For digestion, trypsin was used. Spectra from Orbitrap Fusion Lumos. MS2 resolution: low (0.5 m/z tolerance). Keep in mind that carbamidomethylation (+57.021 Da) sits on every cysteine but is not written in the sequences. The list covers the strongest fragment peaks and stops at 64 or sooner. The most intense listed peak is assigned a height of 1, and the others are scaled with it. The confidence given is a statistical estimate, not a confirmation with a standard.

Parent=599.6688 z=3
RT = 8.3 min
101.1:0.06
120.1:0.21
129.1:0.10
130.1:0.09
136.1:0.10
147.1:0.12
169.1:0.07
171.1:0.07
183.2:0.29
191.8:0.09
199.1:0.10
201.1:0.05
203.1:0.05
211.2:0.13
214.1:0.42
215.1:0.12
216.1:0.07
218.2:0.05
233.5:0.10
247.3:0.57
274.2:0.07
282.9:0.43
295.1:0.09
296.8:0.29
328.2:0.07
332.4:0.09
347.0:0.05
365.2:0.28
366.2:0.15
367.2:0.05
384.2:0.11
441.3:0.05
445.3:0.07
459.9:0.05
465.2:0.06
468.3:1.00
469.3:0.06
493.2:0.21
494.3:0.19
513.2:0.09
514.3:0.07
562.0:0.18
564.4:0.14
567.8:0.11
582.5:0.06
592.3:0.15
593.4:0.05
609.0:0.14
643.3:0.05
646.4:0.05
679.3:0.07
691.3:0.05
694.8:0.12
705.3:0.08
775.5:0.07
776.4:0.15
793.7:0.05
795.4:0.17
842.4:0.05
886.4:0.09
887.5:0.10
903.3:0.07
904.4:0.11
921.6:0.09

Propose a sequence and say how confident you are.
LPPTPASKPLPDDPRPV [firm]

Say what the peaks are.
y4	468.3
y7	795.4
y13++	694.8
b2	211.2
b9++	445.3
b8-NH3	775.5
a2	183.2
y4 isotope	469.3